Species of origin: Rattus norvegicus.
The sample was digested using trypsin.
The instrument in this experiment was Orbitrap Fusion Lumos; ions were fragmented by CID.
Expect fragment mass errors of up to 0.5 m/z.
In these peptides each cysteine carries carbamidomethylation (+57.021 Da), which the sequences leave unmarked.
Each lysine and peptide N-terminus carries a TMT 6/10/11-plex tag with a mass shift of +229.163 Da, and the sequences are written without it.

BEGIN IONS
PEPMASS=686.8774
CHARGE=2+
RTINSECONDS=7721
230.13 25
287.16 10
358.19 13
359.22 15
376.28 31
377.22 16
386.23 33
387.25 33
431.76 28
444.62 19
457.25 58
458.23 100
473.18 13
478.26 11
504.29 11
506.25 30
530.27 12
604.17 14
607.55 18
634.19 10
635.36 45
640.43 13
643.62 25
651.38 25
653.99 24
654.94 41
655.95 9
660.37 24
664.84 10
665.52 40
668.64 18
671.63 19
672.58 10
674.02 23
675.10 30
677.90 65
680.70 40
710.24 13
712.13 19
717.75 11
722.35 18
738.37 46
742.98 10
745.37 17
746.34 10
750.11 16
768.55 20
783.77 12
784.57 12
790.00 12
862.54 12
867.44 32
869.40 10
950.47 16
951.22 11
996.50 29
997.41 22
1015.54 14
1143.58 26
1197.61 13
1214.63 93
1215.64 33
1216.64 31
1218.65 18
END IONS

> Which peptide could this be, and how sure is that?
{"FEESFQK": "99%"}

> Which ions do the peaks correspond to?
358.19,y(1)-H2O+
359.22,y(1)-NH3+
376.28,y(1)+
377.22,b(1)+
478.26,a(2)+
504.29,y(2)+
506.25,b(2)+
635.36,b(3)+
651.38,y(3)+
677.90,parent-H2O++
722.35,b(4)+
738.37,y(4)+
867.44,y(5)+
869.40,b(5)+
996.50,y(6)+

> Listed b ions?
b1, b2, b3, b4 and b5.

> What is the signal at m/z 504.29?
m/z: 504.29 | Ion: y(2)+ | Description: the last 2 residues (QK), charge 1+

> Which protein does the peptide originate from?
Carbamoyl-phosphate synthase [ammonia], mitochondrial (Cps1, P07756), residues 805 to 811.

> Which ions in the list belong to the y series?
y1, y2, y3, y4, y5 and y6.